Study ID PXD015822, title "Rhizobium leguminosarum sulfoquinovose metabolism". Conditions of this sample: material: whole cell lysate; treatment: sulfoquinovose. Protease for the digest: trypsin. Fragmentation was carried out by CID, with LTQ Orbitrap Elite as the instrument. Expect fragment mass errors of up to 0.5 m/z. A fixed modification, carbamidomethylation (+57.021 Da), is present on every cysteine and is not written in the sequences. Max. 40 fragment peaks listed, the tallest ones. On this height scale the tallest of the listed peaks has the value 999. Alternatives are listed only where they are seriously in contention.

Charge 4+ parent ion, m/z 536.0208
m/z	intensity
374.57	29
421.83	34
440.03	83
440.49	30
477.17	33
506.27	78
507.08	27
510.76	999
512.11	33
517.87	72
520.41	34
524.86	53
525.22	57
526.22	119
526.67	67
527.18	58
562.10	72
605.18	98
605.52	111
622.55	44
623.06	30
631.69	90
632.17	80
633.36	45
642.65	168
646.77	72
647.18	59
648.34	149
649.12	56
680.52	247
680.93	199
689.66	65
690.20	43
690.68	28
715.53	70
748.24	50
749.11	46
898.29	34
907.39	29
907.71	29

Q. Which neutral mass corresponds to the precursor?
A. 2140.054 Da, from (m/z − 1.00728) × 4.

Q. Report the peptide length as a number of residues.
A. It has 17 residues.

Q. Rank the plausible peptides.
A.
1) TPEWVVHYIHMWSQLSK, probability 0.99

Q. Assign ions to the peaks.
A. y12^3 510.76, y14^3 605.52, b10^2 631.69, y15-H2O^3 or y15-NH3^3 642.65, y15^3 648.34, y16^3 680.93, y11^2 715.53, y14^2 907.71

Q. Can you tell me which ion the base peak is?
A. m/z 510.76 is assigned as y12^3, that is, the last 12 residues (VHYIHMWSQLSK), charge 3+.

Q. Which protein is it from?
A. Nucleotidyltransferase family protein (EHI47_31765, A0A444HM05, Rhizobium leguminosarum), residues 66 to 82; it is shared, with other genes numbering 2.